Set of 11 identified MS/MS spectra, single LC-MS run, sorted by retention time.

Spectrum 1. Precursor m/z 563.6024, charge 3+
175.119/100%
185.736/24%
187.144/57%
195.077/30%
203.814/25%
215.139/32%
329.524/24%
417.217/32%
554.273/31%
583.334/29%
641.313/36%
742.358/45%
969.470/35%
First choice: (-17.03)-QM(+15.99)NPHIQVTSHQNR, 0.90
Mods: cyclisation to pyroglutamate on the N-terminus and oxidation on M2 | Taxon: Equus caballus | Neutral mass: 1687.785 Da | Stretches of unproven order: Q1-I6, Q7-V8, Q12-N13
Ion assignments: y1 175.119 | y6 742.358 | y5 641.313 | y8 969.470 | y3 417.217 | y4 554.273 | b2-CH4SO 195.077

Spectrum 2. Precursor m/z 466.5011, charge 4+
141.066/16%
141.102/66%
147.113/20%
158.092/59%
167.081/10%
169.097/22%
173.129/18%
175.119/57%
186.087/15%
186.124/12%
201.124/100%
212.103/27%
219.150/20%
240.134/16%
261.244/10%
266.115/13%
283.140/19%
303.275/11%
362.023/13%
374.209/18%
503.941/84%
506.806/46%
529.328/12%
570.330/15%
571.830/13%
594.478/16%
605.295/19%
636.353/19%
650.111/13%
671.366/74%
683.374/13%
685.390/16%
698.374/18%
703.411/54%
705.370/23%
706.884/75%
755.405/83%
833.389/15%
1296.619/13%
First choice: APNAPAAEEARKSPQGIR, 0.90
Mods: none | Taxon: Equus caballus | Neutral mass: 1861.975 Da | Stretches of unproven order: A1-P2, A7-E9, A10-S13, P14-I17
Ion assignments: y14^3 503.941 | y14^2 755.405 | y13^2 706.884 | y12^2 671.366 | a2 141.102 | y1-NH3 158.092 | y1 175.119 | y9^2 506.806 | PN internal 212.103 | b2 169.097 | b3 283.140 | y13-NH3^2 698.374 | APA internal 240.134 | NA internal 186.087 | y5 570.330 | b9-H2O 833.389 | b3-NH3 266.115

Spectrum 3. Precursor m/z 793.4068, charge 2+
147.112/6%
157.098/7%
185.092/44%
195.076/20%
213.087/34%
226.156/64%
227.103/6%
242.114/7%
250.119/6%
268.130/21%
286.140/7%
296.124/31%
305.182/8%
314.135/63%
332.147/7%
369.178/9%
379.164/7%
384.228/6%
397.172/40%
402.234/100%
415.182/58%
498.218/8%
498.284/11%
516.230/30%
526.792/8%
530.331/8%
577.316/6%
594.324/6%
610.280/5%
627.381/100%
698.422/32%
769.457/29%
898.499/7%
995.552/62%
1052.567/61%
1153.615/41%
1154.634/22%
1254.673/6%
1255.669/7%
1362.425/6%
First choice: (+42.01)-STTTTGPEAAPKPSAK, 0.99
Mods: acetylation on the N-terminus | Taxon: Equus caballus | Neutral mass: 1584.799 Da | Stretches of unproven order: S1-T3, S14-A15
Ion assignments: y6 627.381 | y4 402.234 | PK internal 226.156 | b3-H2O 314.135 | y10 995.552 | y11 1052.567 | b4-H2O 415.182 | PS internal 185.092 | y12 1153.615 | b2-H2O 213.087 | y7 698.422 | b5-H2O 516.230 | y8 769.457 | y10^2 498.284 | PEAA internal 369.178 | y11^2 526.792 | y5 530.331 | y3 305.182 | PS-CO internal 157.098 | y13 isotope 1255.669 | b3 332.147 | y9 898.499 | y13 1254.673 | PE internal 227.103 | y4-H2O 384.228 | y1 147.112 | y12^2 577.316 | PEAAPK internal 594.324

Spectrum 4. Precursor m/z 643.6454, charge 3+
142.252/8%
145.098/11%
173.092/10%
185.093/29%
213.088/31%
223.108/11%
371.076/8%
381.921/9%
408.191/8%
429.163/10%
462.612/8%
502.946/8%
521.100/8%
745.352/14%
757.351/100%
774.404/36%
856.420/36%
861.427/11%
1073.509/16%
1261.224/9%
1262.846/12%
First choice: TASRPEDVPDSPSGTTSPK, 0.90
Mods: none | Taxon: Equus caballus | Neutral mass: 1927.914 Da | Stretches of unproven order: T1-A2, S3-D7, P9-D10, P12-K19
Ion assignments: b7 757.351 | y8 774.404 | b8 856.420 | PD internal 213.088 | SP internal 185.093 | y11 1073.509 | a2 145.098 | y9 861.427 | b2 173.092

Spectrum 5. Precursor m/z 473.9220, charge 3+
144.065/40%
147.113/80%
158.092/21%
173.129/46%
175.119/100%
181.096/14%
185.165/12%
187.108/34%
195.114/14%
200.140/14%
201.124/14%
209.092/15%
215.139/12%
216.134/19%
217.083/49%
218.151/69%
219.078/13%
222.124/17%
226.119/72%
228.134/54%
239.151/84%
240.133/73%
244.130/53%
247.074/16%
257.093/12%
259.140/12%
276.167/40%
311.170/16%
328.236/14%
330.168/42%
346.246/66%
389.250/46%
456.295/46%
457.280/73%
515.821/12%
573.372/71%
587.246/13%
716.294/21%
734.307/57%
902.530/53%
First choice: (+42.01)-TMDKSELVQKAK, 0.99
Mods: acetylation on the N-terminus | Taxon: Equus caballus | Neutral mass: 1418.744 Da | Stretches of unproven order: M2-D3, S5-E6, V8-Q9
Ion assignments: y1 147.113 | y4-NH3 457.280 | y5 573.372 | y2 218.151 | y3 346.246 | b6 734.307 | y8 902.530 | y4-H2O 456.295 | SEL internal 330.168 | b1 144.065 | b6-H2O 716.294 | y2-H2O 200.140 | y3-H2O 328.236 | y2-NH3 201.124 | b5-H2O 587.246 | b2-H2O 257.093 | y9^2 515.821

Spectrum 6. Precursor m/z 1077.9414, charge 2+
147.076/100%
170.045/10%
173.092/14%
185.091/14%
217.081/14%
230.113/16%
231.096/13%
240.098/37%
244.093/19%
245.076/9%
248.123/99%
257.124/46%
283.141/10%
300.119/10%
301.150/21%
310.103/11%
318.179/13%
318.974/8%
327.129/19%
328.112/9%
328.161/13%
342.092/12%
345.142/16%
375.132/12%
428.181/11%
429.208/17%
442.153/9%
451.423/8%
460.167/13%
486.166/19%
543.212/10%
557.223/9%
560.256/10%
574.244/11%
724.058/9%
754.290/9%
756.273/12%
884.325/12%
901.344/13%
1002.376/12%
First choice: TAQQMDEDTAQQTDQDTTQ, 0.90
Mods: none | Taxon: Equus caballus | Neutral mass: 2153.868 Da | Stretches of unproven order: T1-A2, D6-T17
Ion assignments: y1 147.076 | y2 248.123 | QQ internal 257.124 | b3 301.150 | DQ internal 244.093 | QTD-H2O internal 327.129 | b4 429.208 | QTD internal 345.142 | y2-H2O 230.113 | b2 173.092 | DT internal 217.081 | AQQ internal 328.161 | TDQD internal 460.167 | b8-H2O 901.344 | y2-NH3 231.096 | QMD internal 375.132 | b9-H2O 1002.376 | y5-H2O 574.244 | b5 560.256 | b3-H2O 283.141 | DE internal 245.076

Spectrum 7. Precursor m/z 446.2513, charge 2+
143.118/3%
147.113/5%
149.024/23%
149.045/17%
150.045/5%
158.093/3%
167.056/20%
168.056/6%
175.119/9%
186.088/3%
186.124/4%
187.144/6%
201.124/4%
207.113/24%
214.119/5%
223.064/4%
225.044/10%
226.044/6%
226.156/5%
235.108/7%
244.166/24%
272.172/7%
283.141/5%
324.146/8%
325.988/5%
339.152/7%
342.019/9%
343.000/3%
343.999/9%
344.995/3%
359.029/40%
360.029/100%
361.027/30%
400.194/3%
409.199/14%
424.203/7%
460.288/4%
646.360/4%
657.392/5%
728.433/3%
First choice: YANVSLPK, 0.90
Mods: none | Taxon: Equus caballus | Neutral mass: 890.488 Da | Stretches of unproven order: N3-L6
Ion assignments: a2 207.113 | y2 244.166 | b2 235.108 | y2-H2O 226.156 | y6 657.392 | y1 147.113 | y7 728.433

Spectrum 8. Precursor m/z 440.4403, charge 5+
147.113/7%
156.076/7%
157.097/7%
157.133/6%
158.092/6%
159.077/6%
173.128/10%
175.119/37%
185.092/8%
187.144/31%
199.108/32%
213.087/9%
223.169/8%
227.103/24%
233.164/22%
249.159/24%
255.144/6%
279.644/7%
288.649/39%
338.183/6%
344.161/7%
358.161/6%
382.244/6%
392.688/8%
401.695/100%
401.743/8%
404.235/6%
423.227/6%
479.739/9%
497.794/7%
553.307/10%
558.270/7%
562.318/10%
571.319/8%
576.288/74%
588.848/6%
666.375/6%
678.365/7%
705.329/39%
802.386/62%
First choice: ETKKHVLFGTVGVPEHTYR, 0.90
Mods: none | Taxon: Equus caballus | Neutral mass: 2197.165 Da | Stretches of unproven order: E1-T10, G12-V13, H16-T17
Ion assignments: y6^2 401.695 | y4 576.288 | y6 802.386 | y4^2 288.649 | y5 705.329 | y1 175.119 | PE-CO internal 199.108 | PE internal 227.103 | b10-H2O^2 562.318 | y8^2 479.739 | b2-H2O 213.087 | y6-H2O^2 392.688 | b10^2 571.319 | y4-H2O^2 279.644 | y5-H2O^2 344.161 | VG internal 157.097 | y4-H2O 558.270 | y1-NH3 158.092 | y2 338.183 | GT internal 159.077

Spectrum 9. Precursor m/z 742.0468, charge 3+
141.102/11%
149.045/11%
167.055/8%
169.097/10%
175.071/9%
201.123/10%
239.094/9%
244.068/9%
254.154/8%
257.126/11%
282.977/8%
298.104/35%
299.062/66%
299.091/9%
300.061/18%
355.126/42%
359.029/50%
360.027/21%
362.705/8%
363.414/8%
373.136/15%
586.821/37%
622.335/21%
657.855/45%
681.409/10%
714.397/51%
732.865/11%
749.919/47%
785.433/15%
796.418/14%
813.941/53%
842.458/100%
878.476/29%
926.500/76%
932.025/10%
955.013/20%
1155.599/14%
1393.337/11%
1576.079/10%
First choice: (+42.01)-ADSGPAGGAALAAPAPRPGGGGPGPR, 0.90
Mods: acetylation on the N-terminus | Taxon: Equus caballus | Neutral mass: 2223.119 Da | Stretches of unproven order: A1-S3, P5-A6, P14-R26
Ion assignments: y20^2 842.458 | y22^2 926.500 | y19^2 813.941 | y16^2 714.397 | y17^2 749.919 | y15^2 657.855 | b4-H2O 355.126 | y13^2 586.821 | b3-H2O 298.104 | y14^2 622.335 | y23^2 955.013 | y18^2 785.433 | b4 373.136 | y13-NH3 1155.599 | PA-CO internal 141.102 | AGGA internal 257.126 | PA internal 169.097

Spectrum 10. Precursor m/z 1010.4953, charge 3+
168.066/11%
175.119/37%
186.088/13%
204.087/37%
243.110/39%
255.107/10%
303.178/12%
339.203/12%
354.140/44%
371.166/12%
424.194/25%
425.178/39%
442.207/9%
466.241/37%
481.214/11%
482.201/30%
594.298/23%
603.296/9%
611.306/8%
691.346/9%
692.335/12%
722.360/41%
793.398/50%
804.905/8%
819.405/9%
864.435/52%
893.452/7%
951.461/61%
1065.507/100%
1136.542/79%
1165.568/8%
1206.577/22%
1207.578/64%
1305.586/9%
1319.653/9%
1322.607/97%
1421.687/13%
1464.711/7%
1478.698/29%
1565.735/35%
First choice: QGGQAGPLQKEELQSGVDAANSAAQQYQR, 0.99
Mods: none | Taxon: Equus caballus | Neutral mass: 3028.464 Da | Stretches of unproven order: Q1-G2, G6-Q14
Ion assignments: y9 1065.507 | y12 1322.607 | y10 1136.542 | y11 1207.578 | y8 951.461 | y7 864.435 | y6 793.398 | b4-NH3 354.140 | y5 722.360 | b3 243.110 | b5-NH3 425.178 | y1 175.119 | y3 466.241 | y15 1565.735 | b6-NH3 482.201 | y14 1478.698 | b5-H2O 424.194 | y4 594.298 | b12-NH3 1206.577 | y13 1421.687 | b2 186.088 | PLQ internal 339.203 | y2 303.178 | b4 371.166 | b8-NH3 692.335 | b6-H2O 481.214 | b13-NH3 1319.653 | y12-NH3 1305.586 | b12-H2O^2 603.296 | b9-H2O 819.405 | b5 442.207 | b8-H2O 691.346 | b16^2 804.905

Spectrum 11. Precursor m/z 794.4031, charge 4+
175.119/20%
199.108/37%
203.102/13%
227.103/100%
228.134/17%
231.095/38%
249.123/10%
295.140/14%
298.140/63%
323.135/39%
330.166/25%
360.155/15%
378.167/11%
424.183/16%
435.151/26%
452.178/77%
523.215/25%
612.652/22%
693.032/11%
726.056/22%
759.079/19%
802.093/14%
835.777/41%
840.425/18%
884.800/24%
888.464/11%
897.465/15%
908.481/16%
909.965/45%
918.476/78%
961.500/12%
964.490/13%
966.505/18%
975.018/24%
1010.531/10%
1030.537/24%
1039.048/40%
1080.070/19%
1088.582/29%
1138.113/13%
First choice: (-17.03)-QNPEAFTEVVQLPNHFSNRYYNRLVR, 0.90
Mods: cyclisation to pyroglutamate on the N-terminus | Taxon: Equus caballus | Neutral mass: 3173.583 Da | Stretches of unproven order: Q1-P3, P13-V25
Ion assignments: PE internal 227.103 | y14^2 918.476 | b4 452.178 | PEA internal 298.140 | y14-NH3^2 909.965 | y20^3 835.777 | y16^2 1039.048 | b3 323.135 | TE internal 231.095 | PE-CO internal 199.108 | y17^2 1088.582 | b4-NH3 435.151 | b5 523.215 | TEV internal 330.166 | y15^2 975.018 | y21^3 884.800 | y16-NH3^2 1030.537 | y14^3 612.652 | y17^3 726.056 | y1 175.119 | y18^3 759.079 | y17-NH3^2 1080.070 | VQ internal 228.134 | y22^3 908.481 | a4 424.183 | FTE-H2O internal 360.155 | y19^3 802.093 | a3 295.140 | TE-CO internal 203.102 | y18^2 1138.113 | FTE internal 378.167 | y16^3 693.032 | FT internal 249.123

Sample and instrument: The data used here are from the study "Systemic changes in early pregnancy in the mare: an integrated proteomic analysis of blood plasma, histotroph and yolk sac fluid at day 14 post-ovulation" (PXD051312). The sample material stems from Equus caballus. The study examines systemic proteome changes in early equine pregnancy by comparing blood plasma from pregnant and non-pregnant Thoroughbred mares at day 14 after ovulation. Plasma results were aligned with proteomes of uterine fluid (histotroph) and conceptus yolk sac fluid from 14-day pregnant mares. Plasma lysed in Na2CO3 with inhibitors, sonicated, urea/thiourea denatured, reduced (DTT), alkylated (iodoacetamide), Lys-C/trypsin digested, lipids precipitated with formic acid, desalted; processed in batches of 12; LC-MS/MS on Orbitrap (Exactive Plus / Exploris 480). Enzyme used for proteolysis: trypsin. Fragmentation method: HCD.